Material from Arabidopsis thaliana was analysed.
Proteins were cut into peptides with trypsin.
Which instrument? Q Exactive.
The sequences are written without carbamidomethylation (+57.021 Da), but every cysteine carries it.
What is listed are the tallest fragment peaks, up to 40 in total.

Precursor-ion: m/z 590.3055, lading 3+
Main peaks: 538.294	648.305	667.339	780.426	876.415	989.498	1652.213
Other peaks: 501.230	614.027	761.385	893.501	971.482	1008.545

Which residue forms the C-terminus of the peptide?
Arginine [R].

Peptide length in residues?
14 residues.

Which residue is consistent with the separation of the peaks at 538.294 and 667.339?
The interval measures 129.045 and matches glutamate (E), residue mass 129.043.

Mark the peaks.
b4 = 501.23, y4 = 538.29, b5 = 648.31, y5 = 667.34, b6 = 761.39, y6 = 780.43, b7 = 876.42, y7 = 893.50, b8-H2O = 971.48, b8 = 989.50, y8 = 1008.55

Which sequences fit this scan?
1. DKQEFIDIIETVYR (prob. 0.90)

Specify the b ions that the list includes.
b4, b5, b6, b7 and b8.